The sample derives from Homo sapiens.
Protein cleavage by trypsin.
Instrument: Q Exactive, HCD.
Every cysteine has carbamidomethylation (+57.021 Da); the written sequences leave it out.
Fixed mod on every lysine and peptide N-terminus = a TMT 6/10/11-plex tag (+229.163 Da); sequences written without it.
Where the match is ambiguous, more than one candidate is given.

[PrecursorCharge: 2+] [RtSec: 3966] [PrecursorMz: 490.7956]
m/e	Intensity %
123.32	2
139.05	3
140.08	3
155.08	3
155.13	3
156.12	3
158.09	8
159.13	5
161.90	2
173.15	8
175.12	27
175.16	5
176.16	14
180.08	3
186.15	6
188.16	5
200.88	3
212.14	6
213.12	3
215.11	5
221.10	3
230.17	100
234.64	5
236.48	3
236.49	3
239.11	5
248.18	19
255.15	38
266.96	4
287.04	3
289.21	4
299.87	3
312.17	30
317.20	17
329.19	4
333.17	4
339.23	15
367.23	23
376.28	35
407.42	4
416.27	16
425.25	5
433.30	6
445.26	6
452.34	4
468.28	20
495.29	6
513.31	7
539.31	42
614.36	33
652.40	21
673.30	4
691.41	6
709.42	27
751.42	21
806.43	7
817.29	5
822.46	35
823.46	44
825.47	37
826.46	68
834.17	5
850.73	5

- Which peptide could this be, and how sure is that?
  {"HTALGPR": 0.99}

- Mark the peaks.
  whole tag = 230.17, b3 = 539.31, y2-NH3 = 255.15, y6 = 614.36, y3-NH3 = 312.17, b5 = 709.42, y1 = 175.12, b1 = 367.23, b4 = 652.40, b2 = 468.28, a1 = 339.23, y1-NH3 = 158.09, y5 = 513.31, b5-H2O = 691.41, y4-NH3 = 425.25, y3 = 329.19

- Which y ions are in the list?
  y1, y3, y5 and y6.

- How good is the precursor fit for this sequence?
  Theoretical m/z 490.7956; mass error 0.0 ppm.